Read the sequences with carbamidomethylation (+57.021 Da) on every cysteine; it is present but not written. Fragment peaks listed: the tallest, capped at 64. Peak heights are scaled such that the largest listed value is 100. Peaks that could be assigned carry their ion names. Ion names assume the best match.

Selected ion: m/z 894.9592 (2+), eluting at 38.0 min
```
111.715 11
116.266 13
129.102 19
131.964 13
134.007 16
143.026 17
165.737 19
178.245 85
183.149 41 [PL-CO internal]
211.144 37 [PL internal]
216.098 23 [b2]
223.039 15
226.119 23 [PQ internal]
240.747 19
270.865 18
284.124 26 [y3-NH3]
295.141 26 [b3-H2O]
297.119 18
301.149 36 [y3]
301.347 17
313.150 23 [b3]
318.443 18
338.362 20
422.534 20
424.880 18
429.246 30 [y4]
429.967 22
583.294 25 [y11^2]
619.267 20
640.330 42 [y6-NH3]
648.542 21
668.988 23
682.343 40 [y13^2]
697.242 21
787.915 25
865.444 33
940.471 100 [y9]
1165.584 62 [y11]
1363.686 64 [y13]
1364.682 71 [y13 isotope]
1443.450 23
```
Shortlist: {"NTPLPTPQPADLDKPNA": "90%"}
Elemental formula: C78H125N21O27
Precursor error: -0.9 ppm
Explained intensity: 55%
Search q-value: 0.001
Precursor neutral mass: 1787.904 Da
Specificity: one end was not made by the enzyme
Order taken from the database: N1-T2, P5-T6, P7-Q8, P9-D13, P15-A17

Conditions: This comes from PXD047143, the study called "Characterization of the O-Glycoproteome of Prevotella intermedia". Taxonomy: Prevotella intermedia ATCC 25611 = DSM 20706. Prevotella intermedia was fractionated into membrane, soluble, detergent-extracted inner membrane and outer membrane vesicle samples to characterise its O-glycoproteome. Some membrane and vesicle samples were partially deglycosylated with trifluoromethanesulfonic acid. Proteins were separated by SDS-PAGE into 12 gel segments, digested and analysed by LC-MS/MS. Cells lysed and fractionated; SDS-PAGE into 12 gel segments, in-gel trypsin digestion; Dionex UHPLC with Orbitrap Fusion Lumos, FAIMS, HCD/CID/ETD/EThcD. Conditions of this sample: strain: ATCC 25611. Cleaved with trypsin. Spectra from Orbitrap Fusion Lumos.